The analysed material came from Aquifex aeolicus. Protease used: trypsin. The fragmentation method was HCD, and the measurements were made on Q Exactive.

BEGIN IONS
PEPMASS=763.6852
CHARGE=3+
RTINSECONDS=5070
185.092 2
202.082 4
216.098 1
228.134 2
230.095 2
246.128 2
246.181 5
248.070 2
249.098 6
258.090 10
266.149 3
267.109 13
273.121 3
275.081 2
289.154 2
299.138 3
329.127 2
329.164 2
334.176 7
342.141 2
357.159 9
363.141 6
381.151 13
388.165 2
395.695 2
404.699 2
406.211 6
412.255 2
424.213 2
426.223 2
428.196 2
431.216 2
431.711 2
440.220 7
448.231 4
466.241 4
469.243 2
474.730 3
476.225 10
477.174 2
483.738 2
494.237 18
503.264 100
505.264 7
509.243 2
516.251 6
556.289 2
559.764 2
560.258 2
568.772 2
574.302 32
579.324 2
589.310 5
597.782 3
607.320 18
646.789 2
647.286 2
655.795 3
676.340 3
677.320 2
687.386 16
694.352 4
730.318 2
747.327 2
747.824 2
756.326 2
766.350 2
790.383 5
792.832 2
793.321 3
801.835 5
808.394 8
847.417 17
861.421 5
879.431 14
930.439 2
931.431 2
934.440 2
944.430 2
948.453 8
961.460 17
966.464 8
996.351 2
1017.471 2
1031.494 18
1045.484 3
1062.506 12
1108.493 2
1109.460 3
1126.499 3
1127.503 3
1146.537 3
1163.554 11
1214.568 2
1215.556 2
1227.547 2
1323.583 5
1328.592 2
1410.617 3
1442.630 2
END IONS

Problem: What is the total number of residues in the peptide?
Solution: Number of residues: 20.

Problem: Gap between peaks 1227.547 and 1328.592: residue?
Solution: Difference 101.045, in line with threonine (T) (residue mass 101.048).

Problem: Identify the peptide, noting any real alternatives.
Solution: EHNIISNASC(cam)TTNC(cam)LAPC(cam)VK
P(correct): 99%

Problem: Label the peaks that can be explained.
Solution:
246.181: y2 +VK
406.211: y3 +C(cam)
503.264: y4 +P
574.302: y5 +A
687.386: y6 +L
847.417: y7 +C(cam)
424.213: y7++
961.460: y8 +N
1062.506: y9 +T
1163.554: y10 +T
1323.583: y11 +C(cam)
1410.617: y12 +S
267.109: b2 +EH
381.151: b3 +N
494.237: b4 +I
607.320: b5 +I
694.352: b6 +S
808.394: b7 +N
404.699: b7++
879.431: b8 +A
440.220: b8++
966.464: b9 +S
483.738: b9++
1126.499: b10 +C(cam)
1227.547: b11 +T
1328.592: b12 +T
1442.630: b13 +N
801.835: b14++ +C(cam)
944.430: y8-NH3
1045.484: y9-NH3
1146.537: y10-NH3
249.098: b2-H2O
363.141: b3-H2O
476.225: b4-H2O
589.310: b5-H2O
676.340: b6-H2O
677.320: b6-NH3
790.383: b7-H2O
395.695: b7-H2O++
861.421: b8-H2O
431.216: b8-H2O++
948.453: b9-H2O
474.730: b9-H2O++
1108.493: b10-H2O
1109.460: b10-NH3
655.795: b12-H2O++
792.832: b14-H2O++
793.321: b14-NH3++
466.241: a4
579.324: a5
202.082: int SN
216.098: int TN
228.134: int NI
230.095: int PC(cam)-CO
248.070: int SC(cam)
258.090: int PC(cam)
273.121: int SNA
275.081: int NC(cam)
329.127: int APC(cam)
357.159: int PC(cam)V
388.165: int NC(cam)L
428.196: int APC(cam)V
477.174: int C(cam)TTN
1127.503: b10 isotope

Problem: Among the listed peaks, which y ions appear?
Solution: y2, y3, y4, y5, y6, y7, y8, y9, y10, y11 and y12.

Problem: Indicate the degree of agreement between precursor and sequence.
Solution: That is an error of -0.4 ppm, since the calculated m/z is 763.6855.